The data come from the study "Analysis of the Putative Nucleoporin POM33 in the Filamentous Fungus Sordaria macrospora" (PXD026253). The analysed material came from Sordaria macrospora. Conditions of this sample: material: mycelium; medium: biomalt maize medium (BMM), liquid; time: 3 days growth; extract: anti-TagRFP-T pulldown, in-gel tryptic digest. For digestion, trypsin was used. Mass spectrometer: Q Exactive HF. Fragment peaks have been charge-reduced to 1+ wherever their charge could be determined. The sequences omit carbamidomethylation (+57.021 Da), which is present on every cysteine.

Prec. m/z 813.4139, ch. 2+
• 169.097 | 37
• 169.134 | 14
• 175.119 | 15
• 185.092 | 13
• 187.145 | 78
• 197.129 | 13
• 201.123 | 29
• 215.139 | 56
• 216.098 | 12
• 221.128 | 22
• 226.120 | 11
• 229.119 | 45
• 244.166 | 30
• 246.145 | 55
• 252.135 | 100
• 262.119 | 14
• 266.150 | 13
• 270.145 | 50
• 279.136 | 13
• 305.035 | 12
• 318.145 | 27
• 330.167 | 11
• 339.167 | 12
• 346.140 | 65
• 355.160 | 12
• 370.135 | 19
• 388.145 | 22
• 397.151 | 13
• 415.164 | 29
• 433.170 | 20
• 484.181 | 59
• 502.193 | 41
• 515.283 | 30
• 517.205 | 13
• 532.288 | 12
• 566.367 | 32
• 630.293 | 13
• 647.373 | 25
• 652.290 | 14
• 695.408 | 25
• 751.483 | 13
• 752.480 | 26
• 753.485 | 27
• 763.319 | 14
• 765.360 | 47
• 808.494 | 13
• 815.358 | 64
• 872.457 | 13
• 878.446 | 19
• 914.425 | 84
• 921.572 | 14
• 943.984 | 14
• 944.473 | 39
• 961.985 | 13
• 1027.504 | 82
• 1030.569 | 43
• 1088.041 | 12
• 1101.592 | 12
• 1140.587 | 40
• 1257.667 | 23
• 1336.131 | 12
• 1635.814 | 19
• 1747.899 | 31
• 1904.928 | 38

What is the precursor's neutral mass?
Neutral mass = 2 × (m/z − 1.00728) = 1624.813 Da.

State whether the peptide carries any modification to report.
None.

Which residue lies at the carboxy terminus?
R, arginine.

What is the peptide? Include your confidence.
1. DLGSLLLVYSSTSDR, probability 90%

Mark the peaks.
ion	m/z
y1	175.12
a2	201.12
b2	229.12
b4-H2O	355.16
y6	652.29
y7	815.36
y8	914.43
y9	1027.50
y10	1140.59

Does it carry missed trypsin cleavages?
No missed cleavages.